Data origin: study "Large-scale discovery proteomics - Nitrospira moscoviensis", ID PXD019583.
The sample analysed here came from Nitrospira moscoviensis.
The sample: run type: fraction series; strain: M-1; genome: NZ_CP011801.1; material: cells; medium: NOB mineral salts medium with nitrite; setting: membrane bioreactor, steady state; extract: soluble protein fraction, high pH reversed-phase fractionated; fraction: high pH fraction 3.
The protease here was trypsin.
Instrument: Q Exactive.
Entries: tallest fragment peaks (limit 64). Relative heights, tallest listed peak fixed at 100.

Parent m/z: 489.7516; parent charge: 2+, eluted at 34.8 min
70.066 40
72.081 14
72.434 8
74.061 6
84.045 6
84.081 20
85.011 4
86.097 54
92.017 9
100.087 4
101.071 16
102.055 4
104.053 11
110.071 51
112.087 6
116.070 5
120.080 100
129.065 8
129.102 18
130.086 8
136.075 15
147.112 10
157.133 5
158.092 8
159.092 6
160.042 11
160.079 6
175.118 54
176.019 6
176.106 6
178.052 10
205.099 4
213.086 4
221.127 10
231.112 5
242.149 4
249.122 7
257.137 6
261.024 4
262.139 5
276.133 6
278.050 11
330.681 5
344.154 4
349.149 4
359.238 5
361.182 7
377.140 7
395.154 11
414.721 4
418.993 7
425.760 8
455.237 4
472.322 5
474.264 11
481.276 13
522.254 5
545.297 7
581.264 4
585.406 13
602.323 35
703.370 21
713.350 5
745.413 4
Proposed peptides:
1. GAFTGALADR | 99%
Modified residues: none; Elemental formula: C42H67N13O14; Error: -4.5 ppm; Share of listed intensity explained: 47%; Bond coverage: 7 of 9; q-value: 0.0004; Protein: Transcriptional regulator, NifA subfamily, Fis Family (NITMOv2_4144, A0A0K2GHW8); Residues: 288-297; Precursor neutral mass: 977.489 Da; Residues whose order the peaks leave open: G1-A2, A8-D9
Peak annotations: 74.061 is immonium T, 86.097 is immonium L/I, 101.071 is a2, 112.087 is immonium R-NH3, 120.080 is immonium F, 129.065 is b2, 158.092 is y1-NH3, 175.118 is y1, 221.127 is internal-FT-CO, 231.112 is internal-FT-H2O, 242.149 is internal-GAL, 249.122 is internal-FT, 276.133 is b3, 344.154 is y3-NH3, 361.182 is y3, 474.264 is y4, 545.297 is y5, 602.323 is y6, 703.370 is y7